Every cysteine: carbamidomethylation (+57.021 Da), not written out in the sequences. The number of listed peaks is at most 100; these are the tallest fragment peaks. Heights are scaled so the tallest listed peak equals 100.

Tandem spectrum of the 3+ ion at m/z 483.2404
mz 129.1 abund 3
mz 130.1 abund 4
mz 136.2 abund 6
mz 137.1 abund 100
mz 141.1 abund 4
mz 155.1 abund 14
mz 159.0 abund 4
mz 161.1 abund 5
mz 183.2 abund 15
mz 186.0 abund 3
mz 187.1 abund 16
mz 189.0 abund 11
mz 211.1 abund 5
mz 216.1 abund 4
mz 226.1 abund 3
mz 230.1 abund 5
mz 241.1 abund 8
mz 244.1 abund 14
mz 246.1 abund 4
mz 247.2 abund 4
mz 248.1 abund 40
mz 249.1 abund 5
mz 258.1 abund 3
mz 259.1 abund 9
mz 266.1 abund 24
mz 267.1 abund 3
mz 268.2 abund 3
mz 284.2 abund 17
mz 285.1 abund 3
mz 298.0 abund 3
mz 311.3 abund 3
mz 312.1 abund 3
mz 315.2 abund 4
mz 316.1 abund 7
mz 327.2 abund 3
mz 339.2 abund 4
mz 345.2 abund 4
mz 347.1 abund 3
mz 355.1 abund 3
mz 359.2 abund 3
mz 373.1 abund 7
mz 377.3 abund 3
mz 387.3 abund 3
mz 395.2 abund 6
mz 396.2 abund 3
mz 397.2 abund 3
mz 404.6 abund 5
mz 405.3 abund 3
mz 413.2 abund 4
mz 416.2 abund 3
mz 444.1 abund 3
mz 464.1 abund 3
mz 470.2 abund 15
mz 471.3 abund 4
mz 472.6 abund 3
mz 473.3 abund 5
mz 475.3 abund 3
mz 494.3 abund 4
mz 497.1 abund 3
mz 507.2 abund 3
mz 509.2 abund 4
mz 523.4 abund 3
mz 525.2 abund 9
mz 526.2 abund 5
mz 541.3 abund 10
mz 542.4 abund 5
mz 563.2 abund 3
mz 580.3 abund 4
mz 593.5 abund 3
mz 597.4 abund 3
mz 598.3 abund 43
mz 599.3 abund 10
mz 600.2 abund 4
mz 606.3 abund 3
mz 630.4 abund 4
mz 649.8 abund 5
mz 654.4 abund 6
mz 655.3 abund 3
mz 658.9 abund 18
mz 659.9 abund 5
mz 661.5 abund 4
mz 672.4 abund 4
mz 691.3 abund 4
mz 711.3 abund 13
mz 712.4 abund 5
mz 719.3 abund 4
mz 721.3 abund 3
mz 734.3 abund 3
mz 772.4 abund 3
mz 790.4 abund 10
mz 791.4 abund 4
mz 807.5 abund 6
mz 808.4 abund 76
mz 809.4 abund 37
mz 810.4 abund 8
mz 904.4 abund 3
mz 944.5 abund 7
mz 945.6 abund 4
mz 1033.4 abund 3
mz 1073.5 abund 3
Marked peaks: y_1-18 (137.1) | y_1 (155.1) | a_2 (161.1) | b_2 (189.0) | b_3 (246.1) | y_2-18 (266.1) | y_2 (284.2) | y_3-18 (395.2) | y_3 (413.2) | y_4 (470.2) | y_4 iso1 (471.3) | y_5 (541.3) | y_5 iso1 (542.4) | y_6-18 (580.3) | y_6 (598.3) | y_6 iso1 (599.3) | y_13(2+) (658.9) | y_7 (711.3) | y_7 iso1 (712.4) | y_8-18 (790.4) | y_8 (808.4) | y_8 iso1 (809.4) | y_9 (944.5) | y_9 iso1 (945.6) | y_10 (1073.5)
Proposed peptides:
1. MGGEEK(+8)PIGAGEEK(+8) 0.99
Mods: a heavy SILAC label on K6 and a heavy SILAC label on K14; Chemical formula: C47[13C]12H98N12[15N]4O23S; Explained intensity: 55%; Cleavages seen: 13 of 13; Protein's organism: Homo sapiens; Precursor neutral mass: 1446.699 Da; Order not shown by the fragments: none

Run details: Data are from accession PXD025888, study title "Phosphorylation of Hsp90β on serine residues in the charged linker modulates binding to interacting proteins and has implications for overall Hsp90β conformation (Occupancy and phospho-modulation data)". The material is from Homo sapiens. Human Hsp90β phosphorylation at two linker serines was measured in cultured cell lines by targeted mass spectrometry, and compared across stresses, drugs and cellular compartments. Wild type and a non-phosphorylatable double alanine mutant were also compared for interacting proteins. Spectra from Orbitrap Fusion. Fragment m/z values are accurate only to about 0.5.